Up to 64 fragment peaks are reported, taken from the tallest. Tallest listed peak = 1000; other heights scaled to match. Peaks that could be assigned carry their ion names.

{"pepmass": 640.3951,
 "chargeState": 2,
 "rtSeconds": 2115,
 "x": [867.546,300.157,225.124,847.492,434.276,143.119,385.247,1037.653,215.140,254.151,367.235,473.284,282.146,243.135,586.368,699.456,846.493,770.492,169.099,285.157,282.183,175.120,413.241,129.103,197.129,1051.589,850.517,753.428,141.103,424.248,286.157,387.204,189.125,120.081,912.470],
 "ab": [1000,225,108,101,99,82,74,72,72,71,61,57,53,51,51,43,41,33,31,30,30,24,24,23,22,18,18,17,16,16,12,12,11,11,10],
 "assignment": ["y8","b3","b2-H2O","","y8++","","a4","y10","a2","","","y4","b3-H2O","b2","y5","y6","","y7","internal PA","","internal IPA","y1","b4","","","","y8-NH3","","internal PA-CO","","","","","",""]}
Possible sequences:
#1 ELGIPAIIGIQR [confident]
PTMs: none; Chemical formula: C58H102N16O16; Calculated monoisotopic mass: 1278.7660 Da; Intensity explained: 79%; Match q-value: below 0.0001; Protein match: Phosphoenolpyruvate synthase (C3Y92_12885, A0A4P6HLI7); Order not fixed by the main ion series: E1-L2, G9-Q11

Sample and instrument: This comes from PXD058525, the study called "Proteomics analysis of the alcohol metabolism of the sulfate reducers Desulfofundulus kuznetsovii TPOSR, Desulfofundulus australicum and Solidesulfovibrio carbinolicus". Experimental condition: material: cells; genotype: wild type; treatment: electron donor: ethanol; dose: 20 mM; medium: sulfate basal medium with cobalt and vitamin B12; time: mid-exponential phase. The protease here was trypsin. The peptide ions were fragmented by HCD; the mass spectrometer was Orbitrap Exploris 480.